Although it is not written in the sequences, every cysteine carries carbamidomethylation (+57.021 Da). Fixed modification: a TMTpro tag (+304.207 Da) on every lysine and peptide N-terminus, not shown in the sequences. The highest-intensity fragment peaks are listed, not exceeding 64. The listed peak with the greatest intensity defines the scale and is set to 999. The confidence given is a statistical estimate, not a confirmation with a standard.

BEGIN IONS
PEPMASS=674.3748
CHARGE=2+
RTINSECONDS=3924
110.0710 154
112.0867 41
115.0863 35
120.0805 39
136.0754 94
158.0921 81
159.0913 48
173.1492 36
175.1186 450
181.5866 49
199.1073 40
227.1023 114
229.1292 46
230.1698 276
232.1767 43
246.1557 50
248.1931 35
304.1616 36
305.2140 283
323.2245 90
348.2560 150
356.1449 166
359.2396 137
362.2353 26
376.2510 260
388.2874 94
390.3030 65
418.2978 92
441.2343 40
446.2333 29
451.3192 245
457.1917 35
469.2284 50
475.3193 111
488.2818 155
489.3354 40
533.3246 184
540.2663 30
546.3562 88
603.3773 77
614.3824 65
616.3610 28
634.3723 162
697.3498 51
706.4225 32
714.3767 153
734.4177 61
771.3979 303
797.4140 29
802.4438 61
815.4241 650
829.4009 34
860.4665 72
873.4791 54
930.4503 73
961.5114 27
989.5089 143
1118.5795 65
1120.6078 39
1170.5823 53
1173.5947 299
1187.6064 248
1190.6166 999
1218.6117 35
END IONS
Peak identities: 175.1186 y1, 246.1557 y2, 359.2396 y3, 488.2818 y4, 714.3767 y6, 815.4241 y7, 930.4503 y8, 418.2978 b1, 533.3246 b2, 634.3723 b3, 860.4665 b5, 989.5089 b6, 158.0921 y1-17, 229.1292 y2-17, 697.3498 y6-17, 797.4140 y7-18, 616.3610 b3-18, 390.3030 a1, 961.5114 a6, 356.1449 internal PEE, 457.1917 internal TPEE, 469.2284 internal PEEI, 540.2663 internal PEEIA, 112.0867 imm. R-17, 305.2140 whole tag
Call: LDTPEEIAR (firm, 99%)
Modified residues: only the fixed ones
Monoisotopic mass: 1346.7366 Da
Matched intensity: 41%
Bonds covered: 7 of 8
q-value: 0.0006
Species: Mus musculus
Measured neutral mass: 1346.735 Da
Order taken from the database: P4-E5
Probable co-eluting peptide: AVAGMYK (2+, m/z 674.40): 451.3192 y1, 475.3193 b2, 546.3562 b3, 603.3773 b4, 614.3824 y2, 734.4177 b5, 802.4438 y4, 873.4791 y5

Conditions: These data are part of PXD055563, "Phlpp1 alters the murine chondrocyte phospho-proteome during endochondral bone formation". The analysed material came from Mus musculus. Recorded for this sample: material: chondrocytes; extract: total protein (unenriched); fraction: 03. Proteins were subjected to digestion with trypsin. Spectrometer: Orbitrap Fusion Lumos.